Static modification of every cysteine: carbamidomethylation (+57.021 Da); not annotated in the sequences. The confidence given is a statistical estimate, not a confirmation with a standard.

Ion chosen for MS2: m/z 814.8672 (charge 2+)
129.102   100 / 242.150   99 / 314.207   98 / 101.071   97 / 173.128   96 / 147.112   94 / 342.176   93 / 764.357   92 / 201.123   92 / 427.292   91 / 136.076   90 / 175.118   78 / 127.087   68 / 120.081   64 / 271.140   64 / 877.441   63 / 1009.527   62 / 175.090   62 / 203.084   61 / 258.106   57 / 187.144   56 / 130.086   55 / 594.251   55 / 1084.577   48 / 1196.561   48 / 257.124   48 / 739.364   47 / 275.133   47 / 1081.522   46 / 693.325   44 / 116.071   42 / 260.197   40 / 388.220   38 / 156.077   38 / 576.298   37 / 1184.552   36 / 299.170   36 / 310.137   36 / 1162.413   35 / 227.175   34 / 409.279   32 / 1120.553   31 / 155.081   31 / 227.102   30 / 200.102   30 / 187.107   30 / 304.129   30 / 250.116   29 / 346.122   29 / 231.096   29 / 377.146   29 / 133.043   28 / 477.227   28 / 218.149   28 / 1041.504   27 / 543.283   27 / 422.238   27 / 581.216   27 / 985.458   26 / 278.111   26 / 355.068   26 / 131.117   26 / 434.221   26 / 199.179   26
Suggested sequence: AMTEDGFLAVCSEAK 0.99
Mods: only the fixed ones; Elemental formula: C68H109N17O25S2; Calculated mass: 1627.7222 Da; Precursor mass error: -1.4 ppm; Bonds covered: 11 of 14; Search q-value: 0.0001; Protein: Asparagine synthetase [glutamine-hydrolyzing] (ASNS, P08243); Organism: Homo sapiens
Assignments:
147.11: y1
218.15: y2
434.22: y4
594.25: y5
693.33: y6
764.36: y7
877.44: y8
1081.52: y10
1196.56: y11
203.08: b2
304.13: b3
129.10: y1-18
130.09: y1-17
201.12: y2-17
175.09: a2
346.12: int TED
120.08: imm(F)
133.04: imm(C(cam))

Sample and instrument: In terms of species, the sample is from Homo sapiens. Sample conditions: strain: HEK293T; material: cell lysate; extract: anti-FLAG immunoprecipitate, 3×FLAG peptide eluate; time: 48 h after transfection. For digestion, trypsin was used. Spectra were recorded on Q Exactive HF using HCD fragmentation.